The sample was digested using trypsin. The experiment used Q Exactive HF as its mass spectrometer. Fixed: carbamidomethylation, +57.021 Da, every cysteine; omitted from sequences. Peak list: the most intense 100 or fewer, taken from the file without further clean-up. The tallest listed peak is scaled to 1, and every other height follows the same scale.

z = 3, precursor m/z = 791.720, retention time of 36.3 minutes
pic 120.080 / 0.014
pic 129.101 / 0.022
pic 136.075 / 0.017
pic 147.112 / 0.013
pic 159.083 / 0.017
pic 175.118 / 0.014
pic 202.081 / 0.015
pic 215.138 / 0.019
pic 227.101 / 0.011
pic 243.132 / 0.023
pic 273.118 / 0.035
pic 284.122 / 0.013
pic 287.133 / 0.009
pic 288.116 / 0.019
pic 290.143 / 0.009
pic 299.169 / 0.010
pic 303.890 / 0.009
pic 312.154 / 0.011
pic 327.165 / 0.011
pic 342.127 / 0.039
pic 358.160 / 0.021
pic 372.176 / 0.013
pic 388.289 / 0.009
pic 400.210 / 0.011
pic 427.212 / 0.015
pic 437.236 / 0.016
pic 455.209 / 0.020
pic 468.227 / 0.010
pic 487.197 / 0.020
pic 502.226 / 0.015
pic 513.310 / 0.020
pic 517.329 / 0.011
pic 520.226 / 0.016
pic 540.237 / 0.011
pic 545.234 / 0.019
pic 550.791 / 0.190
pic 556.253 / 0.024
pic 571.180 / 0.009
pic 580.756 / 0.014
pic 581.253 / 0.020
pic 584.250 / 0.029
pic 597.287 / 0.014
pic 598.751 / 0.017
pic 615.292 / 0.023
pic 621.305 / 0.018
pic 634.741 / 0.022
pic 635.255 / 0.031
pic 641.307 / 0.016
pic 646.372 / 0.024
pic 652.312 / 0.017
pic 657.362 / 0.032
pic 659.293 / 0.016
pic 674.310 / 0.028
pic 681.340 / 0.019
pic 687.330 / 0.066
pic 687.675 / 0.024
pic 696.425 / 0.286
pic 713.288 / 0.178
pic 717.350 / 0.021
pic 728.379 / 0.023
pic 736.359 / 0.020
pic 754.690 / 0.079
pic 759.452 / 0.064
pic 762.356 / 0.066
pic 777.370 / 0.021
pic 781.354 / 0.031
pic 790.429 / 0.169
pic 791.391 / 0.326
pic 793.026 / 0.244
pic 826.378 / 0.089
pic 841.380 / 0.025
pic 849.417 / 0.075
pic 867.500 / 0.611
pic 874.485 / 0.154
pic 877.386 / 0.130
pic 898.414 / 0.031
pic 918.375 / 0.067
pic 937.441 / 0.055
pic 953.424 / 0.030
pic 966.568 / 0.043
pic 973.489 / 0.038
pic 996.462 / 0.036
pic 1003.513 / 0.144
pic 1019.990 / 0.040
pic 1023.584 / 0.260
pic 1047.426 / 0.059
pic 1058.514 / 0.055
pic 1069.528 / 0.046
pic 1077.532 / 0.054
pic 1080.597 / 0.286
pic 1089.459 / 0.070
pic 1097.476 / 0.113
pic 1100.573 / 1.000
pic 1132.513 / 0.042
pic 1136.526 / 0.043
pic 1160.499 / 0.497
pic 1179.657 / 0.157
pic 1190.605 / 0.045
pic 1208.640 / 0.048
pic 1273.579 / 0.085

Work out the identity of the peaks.
y1 147.112 | y3 388.289 | y4 517.329 | y5 646.372 | y6 759.452 | y7 874.485 | y8 1003.513 | y9 1100.573 | y9++ 550.791 | b2 243.132 | b3 358.160 | b4 487.197 | b5 615.292 | b6 762.356 | b7 877.386 | b9 1089.459 | b9++ 545.234 | b10 1160.499 | b10++ 580.756 | b11 1273.579 | y1-H2O 129.101 | b5-H2O 597.287 | a2 215.138 | internal PE 227.101 | internal PDA 284.122 | internal PED 342.127 | internal IPED 455.209 | internal PEDIE 584.250 | internal PEDIEE 713.288 | imm F 120.080

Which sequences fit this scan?
IEDEKFDPDAIPEDIEEIKK, 99%

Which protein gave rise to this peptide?
Uncharacterized protein (PPAR00522_LOCUS14434, A0A7S0YJM7, Polytomella parva), residues 59 to 78.

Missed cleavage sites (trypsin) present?
The enzyme failed to cut after K5 and K19, giving a count of 2.

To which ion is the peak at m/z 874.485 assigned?
m/z: 874.485 | Ion: y7 | Description: the last 7 residues (DIEEIKK), charge 1+

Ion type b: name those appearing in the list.
b2, b3, b4, b5, b6, b7, b9, b10 and b11.